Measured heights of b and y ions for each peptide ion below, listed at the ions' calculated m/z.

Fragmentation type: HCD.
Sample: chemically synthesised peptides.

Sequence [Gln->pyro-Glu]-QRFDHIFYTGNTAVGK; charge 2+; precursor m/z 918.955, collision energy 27
- 147.113   130 = y1
- 204.134   509 = y2
- 268.140   70 = b2
- 303.203   360 = y3
- 374.240   110 = y4
- 475.287   70 = y5
- 530.236   669 = b4
- 646.352   160 = y7
- 667.295   160 = b5
- 681.815   170 = b11^2
- 732.339   420 = b12^2
- 747.400   260 = y8
- 767.857   609 = b13^2
- 780.379   400 = b6
- 817.392   410 = b14^2
- 845.902   140 = b15^2
- 910.463   999 = y9
- 927.447   350 = b7
- 1057.531   310 = y10
- 1090.510   250 = b8
- 1170.615   60 = y11
- 1191.558   120 = b9
- 1248.580   50 = b10
- 1307.674   330 = y12
- 1362.623   60 = b11
- 1463.670   40 = b12
- 1534.707   190 = b13
- 1633.776   180 = b14
- 1690.797   40 = b15

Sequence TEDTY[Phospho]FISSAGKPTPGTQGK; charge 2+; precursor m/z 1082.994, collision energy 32
- 204.134   90 = y2
- 231.098   70 = b2
- 332.193   50 = y3
- 346.124   100 = b3
- 433.241   50 = y4
- 447.172   140 = b4
- 490.262   50 = y5
- 587.315   999 = y6
- 688.362   60 = y7
- 690.202   310 = b5
- 738.396   70 = y15^2
- 785.415   889 = y8
- 837.270   360 = b6
- 859.911   70 = y16^2
- 910.435   150 = y17^2
- 913.510   120 = y9
- 950.354   150 = b7
- 967.948   170 = y18^2
- 970.532   410 = y10
- 981.430   20 = b18^2
- 1032.470   40 = y19^2
- 1037.386   60 = b8
- 1041.569   260 = y11
- 1128.601   380 = y12
- 1215.633   869 = y13
- 1328.717   270 = y14
- 1475.785   180 = y15
- 1578.672   30 = b14

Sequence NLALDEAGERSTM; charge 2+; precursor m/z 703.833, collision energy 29
- 150.058   60 = y1
- 228.134   989 = b2
- 251.106   50 = y2
- 299.171   769 = b3
- 412.255   120 = b4
- 494.239   130 = y4
- 527.282   30 = b5
- 623.282   40 = y5
- 680.303   430 = y6
- 751.340   360 = y7
- 880.383   340 = y8
- 995.410   969 = y9
- 1108.494   889 = y10
- 1179.531   999 = y11

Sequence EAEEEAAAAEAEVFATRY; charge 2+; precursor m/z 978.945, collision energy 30
- 182.081   50 = y1
- 201.087   529 = b2
- 330.130   410 = b3
- 338.182   110 = y2
- 439.230   190 = y3
- 459.172   210 = b4
- 510.267   360 = y4
- 588.215   160 = b5
- 657.336   539 = y5
- 659.252   320 = b6
- 730.289   280 = b7
- 756.404   310 = y6
- 801.326   220 = b8
- 872.363   100 = b9
- 885.446   310 = y7
- 956.484   509 = y8
- 1001.406   60 = b10
- 1085.526   659 = y9
- 1156.563   999 = y10
- 1227.600   829 = y11
- 1298.638   629 = y12
- 1369.675   240 = y13
- 1498.717   100 = y14

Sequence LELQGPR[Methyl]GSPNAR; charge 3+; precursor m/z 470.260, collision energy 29
- 175.119   20 = y1
- 243.134   160 = b2
- 356.218   10 = b3
- 434.741   30 = y8^2
- 457.252   10 = y4
- 463.252   200 = y9^2
- 527.281   250 = y10^2
- 583.823   999 = y11^2
- 601.305   10 = y6
- 648.344   579 = y12^2

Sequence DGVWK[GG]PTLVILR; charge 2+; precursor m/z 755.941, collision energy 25
- 175.119   40 = y1
- 272.124   60 = b3
- 288.203   40 = y2
- 401.287   40 = y3
- 458.203   70 = b4
- 527.343   90 = y8^2
- 620.382   420 = y9^2
- 669.916   60 = y10^2
- 698.427   40 = y11^2
- 700.341   420 = b5
- 811.540   999 = y7
- 1011.526   30 = b8
- 1053.678   210 = y8
- 1110.594   30 = b9
- 1239.757   90 = y9

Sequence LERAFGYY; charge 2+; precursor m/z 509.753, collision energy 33
- 182.081   999 = y1
- 243.134   20 = b2
- 337.685   10 = b6^2
- 345.145   90 = y2
- 399.235   100 = b3
- 453.211   20 = y7^2
- 470.272   60 = b4
- 617.341   120 = b5
- 674.362   739 = b6
- 776.373   90 = y6
- 837.425   599 = b7
- 905.415   80 = y7

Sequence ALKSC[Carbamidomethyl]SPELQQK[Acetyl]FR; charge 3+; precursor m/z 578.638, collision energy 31
- 175.119   140 = y1
- 185.128   90 = b2
- 310.679   20 = y4^2
- 322.187   250 = y2
- 372.689   20 = b7^2
- 374.709   20 = y5^2
- 400.255   20 = b4
- 437.210   100 = b8^2
- 492.293   400 = y3
- 493.752   20 = b9^2
- 544.298   150 = y8^2
- 560.286   70 = b5
- 620.352   999 = y4
- 647.318   330 = b6
- 748.410   789 = y5
- 775.393   110 = y12^2
- 861.494   320 = y6
- 873.413   569 = b8
- 986.498   120 = b9
- 990.537   80 = y7
- 1087.589   70 = y8
- 1114.556   20 = b10

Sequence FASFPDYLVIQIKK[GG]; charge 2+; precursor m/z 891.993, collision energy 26
- 219.113   150 = b2
- 261.156   110 = y1
- 306.145   250 = b3
- 389.251   190 = y2
- 453.213   70 = b4
- 502.335   110 = y3
- 630.393   200 = y4
- 665.293   30 = b6
- 665.890   490 = y10^2
- 739.424   280 = y11^2
- 743.477   320 = y5
- 782.940   180 = y12^2
- 818.459   30 = y13^2
- 828.356   40 = b7
- 842.546   220 = y6
- 941.440   30 = b8
- 955.630   150 = y7
- 1040.509   50 = b9
- 1118.693   80 = y8
- 1153.593   40 = b10
- 1233.720   60 = y9
- 1281.651   40 = b11
- 1330.773   999 = y10
- 1394.735   20 = b12
- 1477.841   30 = y11
- 1564.873   40 = y12

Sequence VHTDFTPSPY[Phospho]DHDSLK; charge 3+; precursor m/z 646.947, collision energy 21
- 147.113   60 = y1
- 237.135   340 = b2
- 338.182   50 = b3
- 347.229   50 = y3
- 351.166   20 = b6^2
- 399.693   20 = b7^2
- 443.209   70 = b8^2
- 453.209   40 = b4
- 527.716   999 = y8^2
- 599.315   30 = y5
- 600.278   80 = b5
- 619.758   709 = y10^2
- 670.282   80 = y11^2
- 701.325   390 = b6
- 743.816   40 = y12^2
- 796.806   20 = b13^2
- 801.330   60 = y13^2
- 851.853   599 = y14^2
- 885.410   290 = b8
- 896.864   20 = b15^2
- 957.371   30 = y7
- 1054.424   290 = y8
- 1141.456   70 = y9
- 1238.509   80 = y10